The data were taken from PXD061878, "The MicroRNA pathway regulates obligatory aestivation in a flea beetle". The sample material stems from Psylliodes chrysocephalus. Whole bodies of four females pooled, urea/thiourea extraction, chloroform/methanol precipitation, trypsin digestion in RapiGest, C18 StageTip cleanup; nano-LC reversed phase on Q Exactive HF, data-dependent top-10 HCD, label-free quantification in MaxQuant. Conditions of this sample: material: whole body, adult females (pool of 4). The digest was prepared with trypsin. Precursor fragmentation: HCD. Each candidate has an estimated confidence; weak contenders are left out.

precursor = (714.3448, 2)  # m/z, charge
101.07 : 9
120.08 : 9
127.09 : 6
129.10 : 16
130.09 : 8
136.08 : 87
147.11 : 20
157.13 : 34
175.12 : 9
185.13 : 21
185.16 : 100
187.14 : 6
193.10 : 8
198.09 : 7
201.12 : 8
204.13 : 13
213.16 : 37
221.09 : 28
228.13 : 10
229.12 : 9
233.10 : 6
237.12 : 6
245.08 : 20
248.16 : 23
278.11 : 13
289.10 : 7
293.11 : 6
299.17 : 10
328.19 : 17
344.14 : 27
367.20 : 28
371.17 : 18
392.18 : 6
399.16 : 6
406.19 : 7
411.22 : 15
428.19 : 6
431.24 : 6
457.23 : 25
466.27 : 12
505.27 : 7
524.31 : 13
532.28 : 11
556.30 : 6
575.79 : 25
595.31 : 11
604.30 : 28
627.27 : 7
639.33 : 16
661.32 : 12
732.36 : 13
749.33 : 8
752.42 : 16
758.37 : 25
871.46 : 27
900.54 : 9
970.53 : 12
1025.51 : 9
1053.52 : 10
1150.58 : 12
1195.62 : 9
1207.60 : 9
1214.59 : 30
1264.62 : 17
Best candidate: YGGPN[Ammonia-loss]GFLDLYTK
Certainty: 0.70
Runners-up: something else 0.30
Ion assignments: 147.11: y1 | 248.16: y2 | 411.22: y3 | 524.31: y4 | 639.33: y5 | 752.42: y6 | 1053.52: y9 | 1150.58: y10 | 575.79: y10 2+ | 1207.60: y11 | 604.30: y11 2+ | 1264.62: y12 | 221.09: b2 | 278.11: b3 | 129.10: y1-H2O | 130.09: y1-NH3 | 193.10: a2 | 392.18: internal DLY | 505.27: internal LDLY | 627.27: internal PN[Ammonia-loss]GFLD | 120.08: imm(F) | 136.08: imm(Y)